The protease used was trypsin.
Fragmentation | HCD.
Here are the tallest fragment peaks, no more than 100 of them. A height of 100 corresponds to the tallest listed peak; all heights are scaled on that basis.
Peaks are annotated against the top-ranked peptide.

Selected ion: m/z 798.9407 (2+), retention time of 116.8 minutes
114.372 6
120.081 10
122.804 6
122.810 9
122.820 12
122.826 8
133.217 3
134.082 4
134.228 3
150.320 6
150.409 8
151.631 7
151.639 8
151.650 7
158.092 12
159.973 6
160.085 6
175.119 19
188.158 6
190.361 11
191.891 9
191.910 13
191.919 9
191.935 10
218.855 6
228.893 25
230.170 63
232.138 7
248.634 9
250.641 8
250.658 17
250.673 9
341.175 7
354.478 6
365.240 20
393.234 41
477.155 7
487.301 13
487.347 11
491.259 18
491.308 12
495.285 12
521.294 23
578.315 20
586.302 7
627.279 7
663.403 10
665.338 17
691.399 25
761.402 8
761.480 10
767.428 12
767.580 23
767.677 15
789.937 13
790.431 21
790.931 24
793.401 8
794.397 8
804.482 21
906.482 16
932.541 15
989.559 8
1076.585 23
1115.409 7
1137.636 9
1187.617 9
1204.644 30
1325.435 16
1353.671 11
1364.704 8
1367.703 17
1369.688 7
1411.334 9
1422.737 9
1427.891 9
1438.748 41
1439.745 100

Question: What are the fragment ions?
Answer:
175.119	y1 +R
232.138	y2 +G
665.338	y7
793.401	y8 +Q
906.482	y9 +I
1076.585	y11 +GL
1204.644	y12 +Q
393.234	b1 +[TMT6plex]-Y
521.294	b2 +Q
578.315	b3 +G
691.399	b4 +L
804.482	b5 +I
932.541	b6 +Q
989.559	b7 +G
158.092	y1-NH3
1187.617	y12-NH3
365.240	a1
663.403	a4
789.937	precursor-H2O²⁺
790.431	precursor-NH3²⁺
120.081	imm(F)
230.170	whole tag
790.931	precursor-NH3²⁺ iso1

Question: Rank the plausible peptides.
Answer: [TMT6plex]-YQGLIQGFASAGR
Posterior probability: 0.99

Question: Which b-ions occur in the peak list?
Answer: b1, b2, b3, b4, b5, b6 and b7.

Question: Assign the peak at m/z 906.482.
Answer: The peak at m/z 906.482 is y9: the last 9 residues (IQGFASAGR), charge 1+.